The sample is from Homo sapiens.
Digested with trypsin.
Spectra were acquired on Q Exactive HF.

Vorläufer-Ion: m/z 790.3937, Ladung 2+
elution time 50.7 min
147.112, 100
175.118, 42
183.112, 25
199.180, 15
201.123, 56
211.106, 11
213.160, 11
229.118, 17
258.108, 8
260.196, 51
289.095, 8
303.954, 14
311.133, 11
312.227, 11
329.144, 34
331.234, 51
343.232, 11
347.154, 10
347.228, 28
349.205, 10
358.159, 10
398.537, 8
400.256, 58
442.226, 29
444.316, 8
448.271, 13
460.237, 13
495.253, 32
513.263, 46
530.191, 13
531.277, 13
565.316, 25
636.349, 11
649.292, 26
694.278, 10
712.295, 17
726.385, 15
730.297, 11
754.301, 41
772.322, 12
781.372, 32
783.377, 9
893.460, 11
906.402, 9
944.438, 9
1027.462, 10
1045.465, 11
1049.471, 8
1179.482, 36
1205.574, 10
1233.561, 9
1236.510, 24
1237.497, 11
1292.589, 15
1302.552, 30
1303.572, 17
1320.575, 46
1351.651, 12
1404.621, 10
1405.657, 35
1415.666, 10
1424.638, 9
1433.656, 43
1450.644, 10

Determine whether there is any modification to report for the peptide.
No modification to report.

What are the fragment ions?
147.11 = y1, 260.20 = y2, 347.23 = y3, 448.27 = y4, 636.35 = y6, 1351.65 = y12, 229.12 = b2, 358.16 = b3, 944.44 = b8, 1045.47 = b9, 1233.56 = b11, 1320.58 = b12, 1433.66 = b13, 211.11 = b2-H2O, 1027.46 = b9-H2O, 1303.57 = b12-NH3, 1415.67 = b13-H2O, 201.12 = a2, 1292.59 = a12

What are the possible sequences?
EVEVDRSETSTSLK
Estimated probability: 98%

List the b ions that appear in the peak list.
b2, b3, b8, b9, b11, b12 and b13.

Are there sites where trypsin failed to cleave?
The chain stayed uncut after R6, which makes 1.

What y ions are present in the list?
y1, y2, y3, y4, y6 and y12.

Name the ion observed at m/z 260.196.
Peak at m/z 260.196, assigned y2: the last 2 residues (LK), charge 1+.